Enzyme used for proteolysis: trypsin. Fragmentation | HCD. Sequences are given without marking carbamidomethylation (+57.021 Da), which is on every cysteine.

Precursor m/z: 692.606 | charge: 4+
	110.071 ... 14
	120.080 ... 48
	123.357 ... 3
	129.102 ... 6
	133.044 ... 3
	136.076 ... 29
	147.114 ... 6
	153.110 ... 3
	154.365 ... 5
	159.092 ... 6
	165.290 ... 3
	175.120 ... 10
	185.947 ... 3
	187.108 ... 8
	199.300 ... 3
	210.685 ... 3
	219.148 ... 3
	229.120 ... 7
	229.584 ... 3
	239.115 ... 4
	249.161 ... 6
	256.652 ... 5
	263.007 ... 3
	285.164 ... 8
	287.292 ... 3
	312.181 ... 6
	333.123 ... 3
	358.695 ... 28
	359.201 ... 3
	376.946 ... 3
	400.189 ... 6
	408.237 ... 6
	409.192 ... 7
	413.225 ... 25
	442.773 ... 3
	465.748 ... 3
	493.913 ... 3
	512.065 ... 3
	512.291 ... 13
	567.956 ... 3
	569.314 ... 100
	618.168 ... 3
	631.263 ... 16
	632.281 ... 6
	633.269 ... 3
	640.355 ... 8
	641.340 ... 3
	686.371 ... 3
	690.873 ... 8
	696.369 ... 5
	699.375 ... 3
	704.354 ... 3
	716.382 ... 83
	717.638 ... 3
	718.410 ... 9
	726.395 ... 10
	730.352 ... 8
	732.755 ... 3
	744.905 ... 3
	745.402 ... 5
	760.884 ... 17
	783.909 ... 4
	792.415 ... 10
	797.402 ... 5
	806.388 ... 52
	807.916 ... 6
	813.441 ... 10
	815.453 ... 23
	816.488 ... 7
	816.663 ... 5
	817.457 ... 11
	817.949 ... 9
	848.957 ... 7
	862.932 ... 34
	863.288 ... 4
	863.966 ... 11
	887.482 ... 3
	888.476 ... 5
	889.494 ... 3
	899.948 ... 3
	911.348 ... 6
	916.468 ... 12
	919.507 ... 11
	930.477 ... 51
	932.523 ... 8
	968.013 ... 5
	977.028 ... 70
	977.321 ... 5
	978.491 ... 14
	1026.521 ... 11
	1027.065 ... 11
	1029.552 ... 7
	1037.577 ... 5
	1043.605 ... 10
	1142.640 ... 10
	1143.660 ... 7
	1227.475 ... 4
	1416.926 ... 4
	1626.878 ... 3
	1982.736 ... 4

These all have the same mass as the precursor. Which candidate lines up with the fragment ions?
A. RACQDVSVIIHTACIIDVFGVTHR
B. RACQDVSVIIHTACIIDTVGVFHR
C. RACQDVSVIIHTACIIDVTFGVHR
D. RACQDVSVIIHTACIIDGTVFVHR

Selected: A, RACQDVSVIIHTACIIDVFGVTHR.

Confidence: firm, 99%
Fragment ions:
mz,ion
110.071,immonium H
120.080,immonium F
133.044,immonium C(cam)
175.120,y_1
187.108,int. VS
229.120,int. ID
239.115,int. HT
256.652,y_4++
285.164,y_5++
312.181,y_2
333.123,int. TAC
358.695,y_6++
408.237,y_7++
409.192,b_7++
413.225,y_3
465.748,y_8++
512.291,y_4
569.314,y_5
631.263,b_5
716.382,y_6
806.388,b_14++
815.453,y_7
862.932,b_15++
930.477,y_8
1026.521,b_18++